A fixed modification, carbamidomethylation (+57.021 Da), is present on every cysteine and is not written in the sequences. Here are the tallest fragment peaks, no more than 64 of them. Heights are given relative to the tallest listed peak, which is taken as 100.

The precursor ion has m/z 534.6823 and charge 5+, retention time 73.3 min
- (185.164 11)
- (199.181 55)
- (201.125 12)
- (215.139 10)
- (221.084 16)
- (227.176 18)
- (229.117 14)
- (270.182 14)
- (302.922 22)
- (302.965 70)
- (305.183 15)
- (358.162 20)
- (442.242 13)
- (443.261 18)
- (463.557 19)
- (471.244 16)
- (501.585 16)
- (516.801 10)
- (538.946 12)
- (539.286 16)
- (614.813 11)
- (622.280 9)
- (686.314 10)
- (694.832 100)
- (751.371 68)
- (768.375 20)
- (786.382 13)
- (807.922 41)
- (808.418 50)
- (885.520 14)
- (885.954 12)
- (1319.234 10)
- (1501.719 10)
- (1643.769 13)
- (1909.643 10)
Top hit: ILEDLDSLGVLICYMHNKIHSAK
Confidence in the match: 90%
Monoisotopic mass: 2668.3717 Da | Bonds covered: 10 of 22 | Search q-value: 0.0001 | Protein: Acyl-coenzyme A thioesterase 9, mitochondrial (ACOT9, Q9Y305) | Residues: 116-138 | Protein's organism: Homo sapiens
What each peak is: {"199.181": "a2", "201.125": "y2-NH3", "227.176": "b2", "229.117": "internal DL", "270.182": "internal LGV", "305.183": "y3", "358.162": "internal LED", "442.242": "y4", "463.557": "y11^3+", "471.244": "b4", "538.946": "y13^3+", "539.286": "y13^3+ isotope", "614.813": "y10^2+", "686.314": "y11-NH3^2+", "694.832": "y11^2+", "751.371": "y12^2+", "768.375": "b7-H2O", "786.382": "b7", "807.922": "y13^2+", "808.418": "y13^2+ isotope", "885.954": "y15^2+", "1501.719": "y12"}

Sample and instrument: Sample origin: Homo sapiens. Affinity purification–mass spectrometry to identify interaction partners of the histone acetyltransferase KAT6A. FLAG-HA-tagged wild-type KAT6A, a winged helix WH1 KQ-AA DNA-binding mutant and a FLAG-HA-GFP control were stably expressed in HEK293 cells and immunoprecipitated, in biological triplicates. Sample details: strain: HEK293; material: cells; extract: FLAG immunoprecipitation. Proteins were digested with trypsin. Spectra from Q Exactive HF, fragmentation method HCD.